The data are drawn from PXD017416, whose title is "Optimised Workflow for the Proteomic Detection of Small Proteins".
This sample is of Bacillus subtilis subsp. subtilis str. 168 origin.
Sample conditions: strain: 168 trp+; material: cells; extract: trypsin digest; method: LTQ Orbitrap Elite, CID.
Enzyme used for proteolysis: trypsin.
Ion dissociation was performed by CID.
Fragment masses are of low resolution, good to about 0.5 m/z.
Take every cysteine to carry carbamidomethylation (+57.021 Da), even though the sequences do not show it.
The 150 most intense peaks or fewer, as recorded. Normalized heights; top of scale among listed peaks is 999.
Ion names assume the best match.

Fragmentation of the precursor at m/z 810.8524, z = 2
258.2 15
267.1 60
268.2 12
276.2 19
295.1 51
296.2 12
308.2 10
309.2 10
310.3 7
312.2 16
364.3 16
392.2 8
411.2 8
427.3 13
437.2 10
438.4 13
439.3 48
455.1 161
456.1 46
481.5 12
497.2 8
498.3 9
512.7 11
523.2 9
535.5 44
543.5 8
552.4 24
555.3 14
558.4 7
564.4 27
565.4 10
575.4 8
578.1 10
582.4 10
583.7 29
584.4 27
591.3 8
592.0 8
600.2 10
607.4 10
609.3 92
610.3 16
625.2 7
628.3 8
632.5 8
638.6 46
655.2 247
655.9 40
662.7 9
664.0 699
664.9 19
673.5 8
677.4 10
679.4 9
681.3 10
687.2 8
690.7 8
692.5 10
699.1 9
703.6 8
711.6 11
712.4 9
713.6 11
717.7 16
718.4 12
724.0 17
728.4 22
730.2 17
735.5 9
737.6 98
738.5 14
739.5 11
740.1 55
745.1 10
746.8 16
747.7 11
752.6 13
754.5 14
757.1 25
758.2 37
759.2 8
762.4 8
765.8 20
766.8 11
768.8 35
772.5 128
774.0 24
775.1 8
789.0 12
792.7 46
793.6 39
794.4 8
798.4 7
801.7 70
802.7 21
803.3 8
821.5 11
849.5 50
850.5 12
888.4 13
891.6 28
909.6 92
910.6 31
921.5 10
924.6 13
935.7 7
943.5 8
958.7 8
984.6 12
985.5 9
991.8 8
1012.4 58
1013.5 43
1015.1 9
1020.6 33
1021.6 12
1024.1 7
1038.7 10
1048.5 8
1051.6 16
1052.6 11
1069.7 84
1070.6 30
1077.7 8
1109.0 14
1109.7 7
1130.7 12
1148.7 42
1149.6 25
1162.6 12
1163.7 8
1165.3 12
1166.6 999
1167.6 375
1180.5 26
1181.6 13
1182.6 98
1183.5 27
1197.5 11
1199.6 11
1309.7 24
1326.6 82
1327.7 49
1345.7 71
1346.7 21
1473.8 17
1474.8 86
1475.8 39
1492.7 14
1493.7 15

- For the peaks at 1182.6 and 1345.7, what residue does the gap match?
  The gap comes to 163.1. The residue that fits is tyrosine (Y), residue mass 163.1.

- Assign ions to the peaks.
  439.3 y3; 609.3 y5; 772.5 y6; 909.6 y7; 1069.7 y8; 1166.6 y9; 1326.6 y10; 664.0 y10²⁺; 737.6 y11²⁺; 295.1 b2; 455.1 b3; 849.5 b6; 1012.4 b7; 1182.6 b9; 1345.7 b10; 1474.8 b11; 891.6 y7-H2O; 1148.7 y9-H2O; 1309.7 y10-NH3; 655.2 y10-H2O²⁺; 267.1 a2; 456.1 b3 iso1; 610.3 y5 iso1; 850.5 b6 iso1; 910.6 y7 iso1; 1013.5 b7 iso1; 1070.6 y8 iso1; 1167.6 y9 iso1; 1183.5 b9 iso1; 1346.7 b10 iso1; 1475.8 b11 iso1

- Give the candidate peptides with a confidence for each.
  FFCPCHYGLYEK
Confidence in the match: 99%

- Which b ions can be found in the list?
  b2, b3, b6, b7, b9, b10 and b11.

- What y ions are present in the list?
  y3, y5, y6, y7, y8, y9, y10 and y11.

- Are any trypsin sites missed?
  It has none.